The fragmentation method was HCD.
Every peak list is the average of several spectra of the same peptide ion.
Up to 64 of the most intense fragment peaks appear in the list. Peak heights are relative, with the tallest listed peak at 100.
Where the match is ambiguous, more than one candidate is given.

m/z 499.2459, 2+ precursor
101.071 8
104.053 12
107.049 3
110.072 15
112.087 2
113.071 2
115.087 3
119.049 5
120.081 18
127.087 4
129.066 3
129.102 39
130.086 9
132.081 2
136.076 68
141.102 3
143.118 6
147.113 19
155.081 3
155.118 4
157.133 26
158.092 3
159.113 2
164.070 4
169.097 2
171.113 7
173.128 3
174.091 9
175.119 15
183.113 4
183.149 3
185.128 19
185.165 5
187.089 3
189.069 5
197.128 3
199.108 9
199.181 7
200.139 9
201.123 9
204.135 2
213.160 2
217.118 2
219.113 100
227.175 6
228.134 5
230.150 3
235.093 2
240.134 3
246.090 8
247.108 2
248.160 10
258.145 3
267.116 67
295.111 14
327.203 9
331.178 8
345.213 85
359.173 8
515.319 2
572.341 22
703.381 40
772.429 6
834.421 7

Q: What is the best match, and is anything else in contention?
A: YMMGGIPTK
Conf.: confident

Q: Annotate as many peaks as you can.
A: immonium M (104.05); y1-H2O (129.10); y1-NH3 (130.09); immonium Y (136.08); internal GI-CO (143.12); y1 (147.11); internal GI (171.11); internal MG (189.07); internal PT (199.11); internal GGI (228.13); y2-H2O (230.15); internal MGG (246.09); y2 (248.16); a2 (267.12); b2 (295.11); y3-H2O (327.20); y3 (345.21); internal MGGI (359.17); y5 (515.32); y6 (572.34); y7 (703.38); y8 (834.42)

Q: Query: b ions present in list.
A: b2.

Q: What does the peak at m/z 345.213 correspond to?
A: m/z 345.213 = y3; the last 3 residues (PTK), charge 1+.